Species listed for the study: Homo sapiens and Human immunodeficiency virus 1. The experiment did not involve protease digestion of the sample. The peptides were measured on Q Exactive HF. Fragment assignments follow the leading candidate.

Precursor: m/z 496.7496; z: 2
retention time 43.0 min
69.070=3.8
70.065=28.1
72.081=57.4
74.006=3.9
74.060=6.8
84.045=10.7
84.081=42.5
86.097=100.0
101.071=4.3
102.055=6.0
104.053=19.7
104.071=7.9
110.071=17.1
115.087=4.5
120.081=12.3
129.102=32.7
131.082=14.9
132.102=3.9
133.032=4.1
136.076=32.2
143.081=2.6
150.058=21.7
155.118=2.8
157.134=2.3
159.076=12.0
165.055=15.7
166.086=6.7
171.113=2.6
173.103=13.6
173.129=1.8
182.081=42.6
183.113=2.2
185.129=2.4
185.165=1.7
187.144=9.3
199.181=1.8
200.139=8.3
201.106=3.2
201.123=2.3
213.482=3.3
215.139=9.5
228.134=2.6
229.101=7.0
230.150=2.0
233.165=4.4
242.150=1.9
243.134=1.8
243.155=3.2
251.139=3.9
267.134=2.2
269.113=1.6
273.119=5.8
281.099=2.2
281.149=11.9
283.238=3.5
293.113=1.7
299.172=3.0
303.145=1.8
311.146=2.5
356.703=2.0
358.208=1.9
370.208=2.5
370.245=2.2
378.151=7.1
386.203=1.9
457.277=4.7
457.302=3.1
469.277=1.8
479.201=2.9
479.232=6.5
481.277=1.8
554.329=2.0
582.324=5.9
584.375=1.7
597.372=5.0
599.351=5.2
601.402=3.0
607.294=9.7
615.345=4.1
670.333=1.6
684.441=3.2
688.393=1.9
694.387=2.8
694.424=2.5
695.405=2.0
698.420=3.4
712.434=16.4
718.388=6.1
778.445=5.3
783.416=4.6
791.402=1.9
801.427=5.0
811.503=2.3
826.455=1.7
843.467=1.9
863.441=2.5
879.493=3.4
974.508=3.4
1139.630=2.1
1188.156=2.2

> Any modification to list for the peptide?
Nope.

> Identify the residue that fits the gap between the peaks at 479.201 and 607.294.
The residue matching the gap of 128.093 is lysine (K), residue mass 128.095.

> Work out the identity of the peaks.
- 150.058: y1
- 281.099: y2
- 378.151: y3
- 479.201: y4
- 607.294: y5
- 159.076: b2
- 273.119: b3
- 386.203: b4
- 615.345: b6
- 356.703: b7++
- 299.172: b6-H2O++
- 694.387: b7-H2O
- 131.082: a2
- 358.208: a4
- 457.277: int(NIKT)
- 70.065: immonium P
- 74.060: immonium T
- 84.081: immonium K-NH3
- 86.097: immonium L/I
- 104.053: immonium M

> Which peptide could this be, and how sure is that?
SANIKTPMM (confidence 0.99)

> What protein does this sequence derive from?
DNA-directed RNA polymerase I subunit RPA1 (POLR1A, O95602, Homo sapiens), residues 1256 to 1264.